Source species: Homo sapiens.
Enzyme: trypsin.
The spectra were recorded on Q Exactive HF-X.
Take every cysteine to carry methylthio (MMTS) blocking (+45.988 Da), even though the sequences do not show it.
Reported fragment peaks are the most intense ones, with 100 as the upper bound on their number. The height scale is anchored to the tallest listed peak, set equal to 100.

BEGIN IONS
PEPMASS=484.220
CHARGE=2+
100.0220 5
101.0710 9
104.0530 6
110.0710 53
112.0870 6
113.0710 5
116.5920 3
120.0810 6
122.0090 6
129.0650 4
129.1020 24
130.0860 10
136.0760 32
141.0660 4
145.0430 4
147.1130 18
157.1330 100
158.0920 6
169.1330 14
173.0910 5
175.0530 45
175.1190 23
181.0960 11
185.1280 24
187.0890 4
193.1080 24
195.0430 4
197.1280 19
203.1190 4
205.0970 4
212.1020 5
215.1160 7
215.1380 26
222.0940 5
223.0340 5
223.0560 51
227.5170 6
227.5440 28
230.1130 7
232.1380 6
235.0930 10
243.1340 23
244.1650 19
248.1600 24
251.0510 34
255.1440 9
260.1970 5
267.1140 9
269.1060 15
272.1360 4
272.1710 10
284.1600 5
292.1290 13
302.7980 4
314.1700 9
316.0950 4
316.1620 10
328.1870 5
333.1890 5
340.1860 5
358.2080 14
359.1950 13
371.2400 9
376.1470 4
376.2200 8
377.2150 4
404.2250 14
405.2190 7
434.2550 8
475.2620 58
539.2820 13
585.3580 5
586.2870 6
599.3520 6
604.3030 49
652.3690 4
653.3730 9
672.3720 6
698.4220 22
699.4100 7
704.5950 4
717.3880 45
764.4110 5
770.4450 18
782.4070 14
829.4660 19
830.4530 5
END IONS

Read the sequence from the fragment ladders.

The precursor at m/z 484.220 with charge 2+ has a neutral mass of 966.425 Da.

The y series goes from the C-terminus, and its starting value is water plus a proton (19.018):
y1 175.1190: +156.1012 = R
y2 232.1380: +57.0190 = G
y3 333.1890: +101.0510 = T
y4 404.2250: +71.0360 = A
y5 475.2620: +71.0370 = A
y6 604.3030: +129.0410 = E
y7 717.3880: +113.0850 = L/I
From the last y ion to the intact peptide (MH+): 250.04 = a gap consistent with C(+45.99) + T

Reading, N- to C-terminus: <250.04>LEAATGR (unresolved stretches are given as masses). L is written for L/I.

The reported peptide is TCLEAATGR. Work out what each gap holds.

TC(+45.99) weighs 250.045, for the gap of 250.04.
The peptide's calculated mass is 966.426 Da.

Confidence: high
Annotated peaks: 475.2620 is y5; 223.0560 is a2; 604.3030 is y6; 717.3880 is y7; 251.0510 is b2; 175.1190 is y1; 404.2250 is y4; 359.1950 is y7++; 316.1620 is y3-NH3; 314.1700 is internal-LEA; 230.1130 is internal-ATG; 215.1160 is y2-NH3; 586.2870 is y6-H2O; 232.1380 is y2; 158.0920 is y1-NH3; 112.0870 is imm R-NH3; 333.1890 is y3; 212.1020 is internal-ATG-H2O